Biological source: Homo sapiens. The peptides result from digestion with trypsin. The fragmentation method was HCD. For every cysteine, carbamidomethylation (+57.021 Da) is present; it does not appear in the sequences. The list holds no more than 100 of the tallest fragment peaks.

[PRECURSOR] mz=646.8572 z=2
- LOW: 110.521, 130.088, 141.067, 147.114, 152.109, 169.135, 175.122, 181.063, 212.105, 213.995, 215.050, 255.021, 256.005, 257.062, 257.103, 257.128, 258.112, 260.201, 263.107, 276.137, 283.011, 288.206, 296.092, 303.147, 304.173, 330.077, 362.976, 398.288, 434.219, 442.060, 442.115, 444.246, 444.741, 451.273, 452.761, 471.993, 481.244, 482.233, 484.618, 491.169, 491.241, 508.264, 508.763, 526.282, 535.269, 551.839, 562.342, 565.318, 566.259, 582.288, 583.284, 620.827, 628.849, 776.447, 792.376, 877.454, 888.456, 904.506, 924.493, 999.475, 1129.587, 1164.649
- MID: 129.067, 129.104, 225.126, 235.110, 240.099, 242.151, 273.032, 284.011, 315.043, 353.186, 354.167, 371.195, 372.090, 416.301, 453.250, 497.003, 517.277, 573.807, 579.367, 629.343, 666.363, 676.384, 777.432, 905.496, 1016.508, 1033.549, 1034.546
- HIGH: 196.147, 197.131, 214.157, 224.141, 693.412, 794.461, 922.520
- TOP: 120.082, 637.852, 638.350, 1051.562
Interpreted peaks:
  147.114 y1+ +K
  260.201 y2+ +L
  416.301 y3+ +R
  579.367 y4+ +Y
  693.412 y5+ +N
  794.461 y6+ +T
  922.520 y7+ +Q
  1051.562 y8+ +E
  526.282 y8++
  1164.649 y9+ +L
  242.151 b2+ +QL
  371.195 b3+ +E
  573.807 b9++
  129.104 y1-H2O+
  130.088 y1-NH3+
  562.342 y4-NH3+
  676.384 y5-NH3+
  776.447 y6-H2O+
  777.432 y6-NH3+
  904.506 y7-H2O+
  905.496 y7-NH3+
  452.761 y7-H2O++
  453.250 y7-NH3++
  1033.549 y8-H2O+
  1034.546 y8-NH3+
  517.277 y8-H2O++
  224.141 b2-H2O+
  225.126 b2-NH3+
  353.186 b3-H2O+
  354.167 b3-NH3+
  481.244 b4-H2O+
  482.233 b4-NH3+
  582.288 b5-H2O+
  583.284 b5-NH3+
  1129.587 b9-NH3+
  214.157 a2+
  637.852 parent-H2O++
  638.350 parent-NH3++
  240.099 int. EQ-H2O
  258.112 int. EQ
  434.219 int. NYR
  535.269 int. TNYR
Top candidate: QLEQTNYRLK
How sure: very strong
Alternative assignments: none in contention
Chemical formula: C56H93N17O18 | Calculated mass: 1291.6884 Da | Precursor mass error: +8.8 ppm | Protein's organism: Homo sapiens | Order not shown by the fragments: none